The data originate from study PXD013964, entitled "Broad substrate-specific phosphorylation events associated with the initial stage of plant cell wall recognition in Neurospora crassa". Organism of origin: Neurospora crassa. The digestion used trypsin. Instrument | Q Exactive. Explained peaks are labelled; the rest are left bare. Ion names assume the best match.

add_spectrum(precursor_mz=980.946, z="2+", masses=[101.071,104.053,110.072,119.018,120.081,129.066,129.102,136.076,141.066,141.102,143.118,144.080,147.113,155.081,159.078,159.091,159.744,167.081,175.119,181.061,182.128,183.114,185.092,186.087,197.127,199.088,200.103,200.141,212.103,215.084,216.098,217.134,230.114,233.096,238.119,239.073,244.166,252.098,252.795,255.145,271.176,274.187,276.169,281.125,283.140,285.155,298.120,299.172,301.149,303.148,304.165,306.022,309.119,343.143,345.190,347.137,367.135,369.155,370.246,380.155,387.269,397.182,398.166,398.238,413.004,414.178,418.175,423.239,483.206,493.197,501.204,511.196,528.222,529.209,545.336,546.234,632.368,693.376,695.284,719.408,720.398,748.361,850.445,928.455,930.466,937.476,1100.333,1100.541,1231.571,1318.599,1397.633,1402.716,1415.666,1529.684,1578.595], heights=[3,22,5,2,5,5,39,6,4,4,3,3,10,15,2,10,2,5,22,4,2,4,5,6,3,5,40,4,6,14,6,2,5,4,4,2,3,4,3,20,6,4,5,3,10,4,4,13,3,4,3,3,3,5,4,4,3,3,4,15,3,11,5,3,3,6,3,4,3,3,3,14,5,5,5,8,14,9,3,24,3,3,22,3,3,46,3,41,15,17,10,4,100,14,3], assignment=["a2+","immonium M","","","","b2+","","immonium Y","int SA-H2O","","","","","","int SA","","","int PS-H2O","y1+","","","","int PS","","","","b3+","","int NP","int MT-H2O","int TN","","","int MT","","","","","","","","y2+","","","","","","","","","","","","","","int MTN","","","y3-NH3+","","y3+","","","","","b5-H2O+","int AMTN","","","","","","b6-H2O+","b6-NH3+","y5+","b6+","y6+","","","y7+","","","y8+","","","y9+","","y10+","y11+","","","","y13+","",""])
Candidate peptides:
1. AGAMTNPSMYSMSSSALVR - 0.98
Elemental formula: C80H133N23O28S3
Calculated monoisotopic mass: 1959.8853 Da
Bonds covered: 13 of 18
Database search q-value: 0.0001
Source protein: Low-temperature viability protein ltv1 (NCU04165, Q1K6P5)
Position in protein: 306-324
Measured neutral mass: 1959.877 Da